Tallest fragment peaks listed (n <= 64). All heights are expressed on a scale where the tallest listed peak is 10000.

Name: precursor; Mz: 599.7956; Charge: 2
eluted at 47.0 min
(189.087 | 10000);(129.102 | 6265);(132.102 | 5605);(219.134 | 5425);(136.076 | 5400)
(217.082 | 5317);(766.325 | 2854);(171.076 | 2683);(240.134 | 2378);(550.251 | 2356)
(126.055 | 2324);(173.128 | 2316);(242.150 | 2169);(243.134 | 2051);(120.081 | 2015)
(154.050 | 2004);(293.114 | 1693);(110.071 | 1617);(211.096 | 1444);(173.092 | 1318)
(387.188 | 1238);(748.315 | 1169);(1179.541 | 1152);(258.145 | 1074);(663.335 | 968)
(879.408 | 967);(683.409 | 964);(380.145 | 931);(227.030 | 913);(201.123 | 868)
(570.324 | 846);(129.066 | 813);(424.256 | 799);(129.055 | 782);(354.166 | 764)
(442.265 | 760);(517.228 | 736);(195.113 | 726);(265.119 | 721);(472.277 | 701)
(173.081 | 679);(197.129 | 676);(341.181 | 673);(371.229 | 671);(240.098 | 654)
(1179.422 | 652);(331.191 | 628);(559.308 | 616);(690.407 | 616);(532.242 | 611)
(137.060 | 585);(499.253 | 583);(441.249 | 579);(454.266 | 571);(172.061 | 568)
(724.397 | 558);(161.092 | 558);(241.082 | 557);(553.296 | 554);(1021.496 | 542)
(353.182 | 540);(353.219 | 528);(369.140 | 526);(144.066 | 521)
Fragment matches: 189.09 = a2 | 132.10 = y1 | 219.13 = y2 | 136.08 = immonium Y | 217.08 = b2 | 766.33 = b6 | 550.25 = internal-EYEK | 387.19 = internal-EKE | 748.32 = b6-H2O | 879.41 = b7 | 380.15 = b3 | 201.12 = y2-H2O | 472.28 = internal-KEIT | 371.23 = internal-KEI | 690.41 = y6 | 353.22 = internal-KEI-H2O
Likeliest peptide: SEYEKEITSL
ID confidence: 0.99
Modified residues: none
Monoisotopic mass: 1197.5765 Da
Explained intensity: 45%
Protein's organism: Homo sapiens

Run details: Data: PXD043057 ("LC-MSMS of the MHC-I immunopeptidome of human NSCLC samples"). The sample was sourced from Homo sapiens. Sample details: material: lung tumor tissue; clinical group: non-small cell lung carcinoma; extract: MHC class I immunoprecipitation (W6/32), eluted peptides. The peptides were analyzed without enzymatic digestion. Data acquired on orbitrap.